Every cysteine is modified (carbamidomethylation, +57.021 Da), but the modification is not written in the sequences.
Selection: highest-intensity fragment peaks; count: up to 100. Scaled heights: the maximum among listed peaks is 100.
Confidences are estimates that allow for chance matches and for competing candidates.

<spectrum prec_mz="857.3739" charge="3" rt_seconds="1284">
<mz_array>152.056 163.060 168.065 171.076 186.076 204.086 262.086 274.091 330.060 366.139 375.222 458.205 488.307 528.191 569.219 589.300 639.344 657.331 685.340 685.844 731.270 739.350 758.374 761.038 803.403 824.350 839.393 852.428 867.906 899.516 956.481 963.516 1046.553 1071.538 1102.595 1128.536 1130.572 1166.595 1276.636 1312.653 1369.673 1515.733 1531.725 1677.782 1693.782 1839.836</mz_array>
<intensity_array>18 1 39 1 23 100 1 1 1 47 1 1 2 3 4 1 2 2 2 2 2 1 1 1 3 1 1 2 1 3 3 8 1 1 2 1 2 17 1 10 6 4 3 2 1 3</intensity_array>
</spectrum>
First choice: N[Glycan:HexNAc4Hex4Fuc1]M[Oxidation]TLLVEK - very likely
Mods: an N-glycan of composition HexNAc4Hex4Fuc1 on N1 and oxidation on M2
Theoretical neutral mass: 2569.0974 Da
Error: +1.0 ppm
Backbone bonds with an ion: 3 of 7
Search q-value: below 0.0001
Neutral mass: 2569.100 Da
Peak identities: 168.065 (HexNAc-2H2O oxonium), 186.076 (HexNAc-H2O oxonium), 204.086 (HexNAc oxonium), 262.086 (b2), 366.139 (HexHexNAc oxonium), 375.222 (y3), 458.205 (b4-H2O), 488.307 (y4), 528.191 (Hex2HexNAc oxonium), 589.300 (b5), 685.340 (Y2(2+)), 685.844 (Y2(2+) isotope), 758.374 (Y2+Fuc(2+)), 963.516 (Y0), 1166.595 (Y1), 1312.653 (Y1+Fuc), 1369.673 (Y2), 1515.733 (Y2+Fuc), 1531.725 (Y3), 1693.782 (Y4)

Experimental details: Digest: trypsin. Precursor fragmentation: HCD.